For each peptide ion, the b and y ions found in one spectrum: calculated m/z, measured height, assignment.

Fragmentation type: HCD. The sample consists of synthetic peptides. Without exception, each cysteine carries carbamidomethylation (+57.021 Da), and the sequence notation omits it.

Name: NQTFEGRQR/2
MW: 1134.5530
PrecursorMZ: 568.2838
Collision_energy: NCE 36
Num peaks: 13
175.119 100 y1
243.109 88 b2
258.654 46 y4²⁺
303.178 23 y2
344.156 21 b3
396.709 10 y6²⁺
447.233 30 y7²⁺
511.262 20 y8²⁺
516.300 28 y4
645.343 8 y5
792.411 23 y6
893.459 32 y7
961.449 8 b8

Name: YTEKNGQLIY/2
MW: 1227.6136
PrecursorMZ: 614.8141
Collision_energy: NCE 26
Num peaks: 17
182.081 23 y1
265.118 9 b2
295.165 21 y2
394.161 4 b3
408.249 1 y3
411.193 18 b7²⁺
467.735 35 b8²⁺
522.256 2 b4
524.277 6 b9²⁺
636.299 3 b5
693.320 1 b6
821.379 35 b7
835.467 4 y7
934.463 100 b8
964.510 11 y8
1047.547 15 b9
1065.557 4 y9

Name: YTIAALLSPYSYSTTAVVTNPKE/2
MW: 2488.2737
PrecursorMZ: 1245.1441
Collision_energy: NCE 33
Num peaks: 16
265.118 12 b2
276.155 15 y2
373.208 79 y3
378.202 23 b3
449.239 22 b4
487.251 14 y4
520.277 63 b5
633.361 45 b6
687.367 75 y6
786.436 43 y7
857.473 20 y8
1146.600 21 y11
1396.695 15 y13
1656.812 100 y15
1743.844 59 y16
1856.928 22 y17

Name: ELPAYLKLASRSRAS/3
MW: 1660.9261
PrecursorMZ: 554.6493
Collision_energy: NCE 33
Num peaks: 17
106.050 1 y1
243.134 5 b2
340.187 1 b3
367.699 1 y7²⁺
411.224 1 b4
420.220 1 y4
424.241 3 y8²⁺
488.288 10 y9²⁺
544.830 15 y10²⁺
626.362 39 y11²⁺
661.881 38 y12²⁺
665.380 4 b12²⁺
710.407 100 y13²⁺
734.390 1 y7
766.949 1 y14²⁺
778.949 1 b14²⁺
847.474 1 y8

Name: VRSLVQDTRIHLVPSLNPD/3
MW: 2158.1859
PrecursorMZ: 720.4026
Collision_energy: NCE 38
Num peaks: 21
134.045 3 y1
231.098 100 y2
256.177 4 b2
343.209 1 b3
345.140 4 y3
456.293 1 b4
528.301 4 b9²⁺
555.361 2 b5
584.844 3 b10²⁺
630.857 6 y11²⁺
642.309 2 y6
653.373 28 b11²⁺
683.420 2 b6
709.915 26 b12²⁺
759.449 25 b13²⁺
798.447 32 b7
807.976 1 b14²⁺
851.492 11 b15²⁺
908.034 4 b16²⁺
965.055 22 b17²⁺
1013.581 1 b18²⁺